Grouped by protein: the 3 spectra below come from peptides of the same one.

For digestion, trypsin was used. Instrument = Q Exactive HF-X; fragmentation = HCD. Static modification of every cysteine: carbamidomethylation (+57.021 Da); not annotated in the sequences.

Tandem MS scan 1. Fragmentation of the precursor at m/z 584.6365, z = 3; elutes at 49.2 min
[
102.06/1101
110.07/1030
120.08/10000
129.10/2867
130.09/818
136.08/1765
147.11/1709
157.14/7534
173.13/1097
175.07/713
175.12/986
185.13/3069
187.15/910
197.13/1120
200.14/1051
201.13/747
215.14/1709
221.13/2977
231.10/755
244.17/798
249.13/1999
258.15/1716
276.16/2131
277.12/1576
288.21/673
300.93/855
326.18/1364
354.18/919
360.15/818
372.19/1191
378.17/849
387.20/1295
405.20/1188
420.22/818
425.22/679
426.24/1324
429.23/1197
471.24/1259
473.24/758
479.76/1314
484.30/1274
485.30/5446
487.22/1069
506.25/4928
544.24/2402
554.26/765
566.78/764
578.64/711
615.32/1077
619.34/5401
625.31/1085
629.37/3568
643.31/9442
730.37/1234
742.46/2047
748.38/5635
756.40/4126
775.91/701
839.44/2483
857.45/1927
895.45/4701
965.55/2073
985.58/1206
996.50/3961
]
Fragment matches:
m/z 102.06: immonium E
m/z 120.08: immonium F
m/z 129.10: y1-H2O
m/z 130.09: y1-NH3
m/z 147.11: y1
m/z 187.15: LT-CO internal
m/z 197.13: LT-H2O internal
m/z 215.14: LT internal
m/z 221.13: TF-CO internal
m/z 231.10: TE internal
m/z 249.13: TF internal
m/z 258.15: y2-H2O
m/z 276.16: y2
m/z 277.12: FE internal
m/z 354.18: b4-H2O
m/z 360.15: TEE internal
m/z 372.19: b4
m/z 378.17: TFE internal
m/z 387.20: y3-H2O
m/z 405.20: y3
m/z 420.22: b9-H2O^2+
m/z 429.23: b9^2+
m/z 487.22: b5
m/z 506.25: y4
m/z 544.24: b6
m/z 578.64: p-H2O^3+
m/z 615.32: b12-NH3^2+
m/z 619.34: y5
m/z 625.31: b7-H2O
m/z 643.31: b7
m/z 730.37: y6-H2O
m/z 748.38: y6
m/z 756.40: b8
m/z 839.44: b9-H2O
m/z 857.45: b9
m/z 895.45: y7
m/z 996.50: y8
Top hit: KGAN[+0.9840]DGVLTFEITEEK
How sure: 0.98

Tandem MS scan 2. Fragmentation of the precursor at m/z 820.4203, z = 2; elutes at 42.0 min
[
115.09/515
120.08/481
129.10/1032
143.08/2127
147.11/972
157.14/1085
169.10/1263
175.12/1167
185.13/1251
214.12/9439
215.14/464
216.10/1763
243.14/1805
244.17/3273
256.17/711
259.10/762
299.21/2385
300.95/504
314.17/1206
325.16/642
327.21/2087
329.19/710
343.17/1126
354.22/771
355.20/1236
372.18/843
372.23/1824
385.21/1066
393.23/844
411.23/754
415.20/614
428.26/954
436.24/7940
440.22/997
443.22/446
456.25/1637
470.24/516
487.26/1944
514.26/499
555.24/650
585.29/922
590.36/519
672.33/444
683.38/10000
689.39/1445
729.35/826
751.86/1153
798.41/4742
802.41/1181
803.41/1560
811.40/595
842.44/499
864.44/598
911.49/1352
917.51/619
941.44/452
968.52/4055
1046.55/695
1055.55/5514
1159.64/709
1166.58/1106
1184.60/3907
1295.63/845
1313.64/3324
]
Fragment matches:
m/z 115.09: a2
m/z 129.10: y1-H2O
m/z 143.08: b2
m/z 147.11: y1
m/z 157.14: AL-CO internal
m/z 185.13: AL internal
m/z 214.12: b3
m/z 215.14: LE-CO internal
m/z 243.14: LE internal
m/z 244.17: y2
m/z 256.17: AAL internal
m/z 259.10: EE internal
m/z 299.21: a4
m/z 314.17: ALE internal
m/z 327.21: b4
m/z 343.17: VDQ internal
m/z 354.22: y3-H2O
m/z 355.20: y3-NH3
m/z 372.18: LEE internal
m/z 372.23: y3
m/z 385.21: AALE internal
m/z 428.26: a5
m/z 440.22: PVDQ internal
m/z 443.22: ALEE internal
m/z 456.25: b5
m/z 487.26: y4
m/z 585.29: b6
m/z 672.33: b7
m/z 683.38: y6
m/z 729.35: b8
m/z 798.41: y7
m/z 842.44: b9
m/z 911.49: y8
m/z 968.52: y9
m/z 1055.55: y10
m/z 1166.58: y11-H2O
m/z 1184.60: y11
m/z 1295.63: y12-H2O
m/z 1313.64: y12
Top hit: AAALEESGIDPVDQPK
How sure: 0.99

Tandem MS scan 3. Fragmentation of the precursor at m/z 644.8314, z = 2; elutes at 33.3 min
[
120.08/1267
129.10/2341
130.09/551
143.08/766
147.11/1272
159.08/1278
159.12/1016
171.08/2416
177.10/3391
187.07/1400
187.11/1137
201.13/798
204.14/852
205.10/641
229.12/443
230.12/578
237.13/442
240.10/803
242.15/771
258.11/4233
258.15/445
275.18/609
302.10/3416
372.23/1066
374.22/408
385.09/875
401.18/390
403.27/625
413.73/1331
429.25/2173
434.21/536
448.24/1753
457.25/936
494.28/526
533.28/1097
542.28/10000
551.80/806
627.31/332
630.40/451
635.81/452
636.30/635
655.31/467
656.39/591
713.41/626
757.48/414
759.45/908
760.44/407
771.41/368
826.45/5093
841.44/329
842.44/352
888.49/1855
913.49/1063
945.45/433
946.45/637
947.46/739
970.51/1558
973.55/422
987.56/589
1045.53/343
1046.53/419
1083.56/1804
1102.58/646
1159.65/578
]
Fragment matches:
m/z 129.10: y1-H2O
m/z 130.09: y1-NH3
m/z 147.11: y1
m/z 159.08: a2
m/z 187.07: b2
m/z 258.15: y2-NH3
m/z 275.18: y2
m/z 302.10: b3
m/z 401.18: b4
m/z 403.27: y3
m/z 494.28: y8^2+
m/z 551.80: y9^2+
m/z 630.40: y5
m/z 759.45: y6
m/z 888.49: y7
m/z 987.56: y8
m/z 1102.58: y9
Top hit: DADVEENIKQK
How sure: 0.99

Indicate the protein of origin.
Trigger factor (tig, A0A4R9CHU2, Carnobacterium divergens).

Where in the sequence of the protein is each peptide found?
KGANDGVLTFEITEEK (8-23), AAALEESGIDPVDQPK (77-92), DADVEENIKQK (135-145).

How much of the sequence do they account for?
Sequence coverage: 43/426 residues, 10%.